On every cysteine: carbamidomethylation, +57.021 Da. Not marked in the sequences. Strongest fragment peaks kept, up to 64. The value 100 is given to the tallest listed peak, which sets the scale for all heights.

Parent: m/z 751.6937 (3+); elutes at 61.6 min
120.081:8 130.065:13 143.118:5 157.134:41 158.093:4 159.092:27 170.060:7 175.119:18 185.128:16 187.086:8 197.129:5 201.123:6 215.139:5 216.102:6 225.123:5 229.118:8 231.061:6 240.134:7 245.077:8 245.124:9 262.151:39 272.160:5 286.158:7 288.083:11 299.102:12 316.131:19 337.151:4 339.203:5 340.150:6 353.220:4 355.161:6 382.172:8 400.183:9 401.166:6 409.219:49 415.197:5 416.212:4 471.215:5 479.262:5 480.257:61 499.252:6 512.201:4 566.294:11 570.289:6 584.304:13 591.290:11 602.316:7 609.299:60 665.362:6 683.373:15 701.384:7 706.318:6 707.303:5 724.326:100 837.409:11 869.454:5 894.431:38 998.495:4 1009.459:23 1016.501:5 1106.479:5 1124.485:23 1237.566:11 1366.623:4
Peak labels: {"175.119": "y1", "262.151": "y2", "409.219": "y3", "480.257": "y4", "609.299": "y5", "724.326": "y6", "837.409": "y7", "894.431": "y8", "1009.459": "y9", "1124.485": "y10", "1237.566": "y11", "1366.623": "y12", "185.128": "b2", "272.160": "b3", "416.212": "b5", "602.316": "b7", "701.384": "b8", "1016.501": "b10", "158.093": "y1-17", "245.124": "y2-17", "591.290": "y5-18", "706.318": "y6-18", "707.303": "y6-17", "1106.479": "y10-18", "584.304": "b7-18", "683.373": "b8-18", "869.454": "b9-18", "998.495": "b10-18", "157.134": "a2", "201.123": "LS internal", "229.118": "LD internal", "231.061": "DD internal", "245.077": "DE internal", "288.083": "DDG internal", "316.131": "WE internal", "401.166": "LDDG internal", "415.197": "VWE internal", "120.081": "immonium F", "159.092": "immonium W"}
Best candidate: ALSGSSVVWELDDGLDEAFSR (99%)
Formula: C98H149N25O36; Precursor mass error: -0.2 ppm; Backbone bonds with an ion: 17 of 20; From protein: Low density lipoprotein receptor adapter protein 1 (LDLRAP1, Q5SW96); Position in protein: 241-261; Organism: Homo sapiens; Measured neutral mass: 2252.059 Da; Order not fixed by the main ion series: A1-L2, G4-S5, S6-V7

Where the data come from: Sample from Homo sapiens. Peptide fragmentation: HCD.